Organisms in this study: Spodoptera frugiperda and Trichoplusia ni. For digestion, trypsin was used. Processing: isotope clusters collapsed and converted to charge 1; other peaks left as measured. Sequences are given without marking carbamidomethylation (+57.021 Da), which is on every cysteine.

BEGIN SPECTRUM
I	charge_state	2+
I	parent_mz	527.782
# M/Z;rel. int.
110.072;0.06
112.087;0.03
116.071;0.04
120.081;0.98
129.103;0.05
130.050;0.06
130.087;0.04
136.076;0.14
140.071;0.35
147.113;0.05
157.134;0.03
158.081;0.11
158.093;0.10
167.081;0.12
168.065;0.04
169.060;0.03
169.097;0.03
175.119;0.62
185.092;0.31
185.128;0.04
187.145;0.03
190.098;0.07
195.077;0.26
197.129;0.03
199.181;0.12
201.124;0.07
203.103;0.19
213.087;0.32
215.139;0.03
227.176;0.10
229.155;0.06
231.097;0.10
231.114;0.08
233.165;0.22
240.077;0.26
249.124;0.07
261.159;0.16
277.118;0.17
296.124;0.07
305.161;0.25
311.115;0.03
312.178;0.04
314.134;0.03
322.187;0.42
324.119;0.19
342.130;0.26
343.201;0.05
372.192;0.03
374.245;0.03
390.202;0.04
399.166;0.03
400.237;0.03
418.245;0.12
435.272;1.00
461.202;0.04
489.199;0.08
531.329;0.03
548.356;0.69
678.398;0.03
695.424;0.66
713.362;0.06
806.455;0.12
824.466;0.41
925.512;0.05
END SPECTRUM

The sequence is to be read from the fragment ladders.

Charge 2+ and m/z 527.782 put the neutral mass of the precursor at 1053.549 Da.

From the C-terminus, the y series, with water plus one proton (19.018) as its origin:
y1 175.119: +156.101 = R
y2 322.187: +147.068 = F
y3 435.272: +113.085 = L/I
y4 548.356: +113.084 = L/I
y5 695.424: +147.068 = F
y6 824.466: +129.042 = E
y7 925.512: +101.046 = T
The last y ion falls 129.04 short of MH+, which corresponds to E

The peptide matched here is ETEFILFR; its mass is calculated as 1053.549 Da. The mass differences alone cannot distinguish L from I.

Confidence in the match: 0.99
Peak annotations: 435.272 y3 | 120.081 imm(F) | 548.356 y4 | 695.424 y5 | 175.119 y1 | 322.187 y2 | 824.466 y6 | 213.087 b2-18 | 342.130 b3-18 | 305.161 y2-17 | 233.165 FI-28 internal | 203.103 a2 | 277.118 EF internal | 261.159 FI internal | 418.245 y3-17 | 199.181 IL-28 internal | 806.455 y6-18 | 158.093 y1-17 | 227.176 IL internal | 231.097 b2 | 489.199 b4-18 | 249.124 EF-28 internal | 925.512 y7 | 390.202 EFI internal | 112.087 imm(R-17) | 372.192 EFI-18 internal | 374.245 FIL internal | 531.329 y4-17 | 678.398 y5-17